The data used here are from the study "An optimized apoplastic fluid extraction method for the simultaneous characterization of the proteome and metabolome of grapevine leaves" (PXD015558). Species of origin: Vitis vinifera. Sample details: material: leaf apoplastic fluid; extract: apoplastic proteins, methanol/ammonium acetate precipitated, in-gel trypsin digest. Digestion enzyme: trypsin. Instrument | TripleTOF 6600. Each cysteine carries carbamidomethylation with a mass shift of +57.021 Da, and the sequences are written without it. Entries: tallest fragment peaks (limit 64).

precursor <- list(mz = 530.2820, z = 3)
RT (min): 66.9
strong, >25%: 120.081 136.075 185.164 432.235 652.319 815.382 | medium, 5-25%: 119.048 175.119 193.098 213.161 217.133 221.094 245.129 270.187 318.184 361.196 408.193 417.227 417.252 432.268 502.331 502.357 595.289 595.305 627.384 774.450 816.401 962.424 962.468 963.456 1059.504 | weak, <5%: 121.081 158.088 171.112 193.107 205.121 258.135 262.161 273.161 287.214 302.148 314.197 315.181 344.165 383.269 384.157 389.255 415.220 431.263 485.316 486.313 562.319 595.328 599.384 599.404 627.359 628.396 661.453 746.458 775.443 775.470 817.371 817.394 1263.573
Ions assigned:
175.119,y1
361.196,y2
432.235,y3
595.305,y4
652.319,y5
815.382,y6
408.193,y6 2+
962.468,y7
1059.504,y8
1263.573,y10
213.161,b2
383.269,b4
627.384,b6
774.450,b7
158.088,y1-NH3
344.165,y2-NH3
415.220,y3-NH3
595.289,y9-NH3 2+
185.164,a2
599.384,a6
746.458,a7
171.112,int. LG
193.098,int. YG-CO
217.133,int. FP-CO
221.094,int. YG
245.129,int. FP
302.148,int. GFP
318.184,int. LGF
384.157,int. YGY
417.252,int. VLGF
120.081,imm. F
136.075,imm. Y
628.396,b6 isotope
775.443,b7 isotope
963.456,y7 isotope
Best match: IVLGFPFYGYAWR
Assignment confidence: very likely
Other possibilities: LVLGFPFYGYAWR (long shot)
Leucine and isoleucine cannot be told apart here.
Modified residues: none
Chemical formula: C82H109N17O16
Calculated monoisotopic mass: 1587.8238 Da
Explained intensity: 82%
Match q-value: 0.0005
Precursor neutral mass: 1587.824 Da
Stretches of unproven order: I1-V2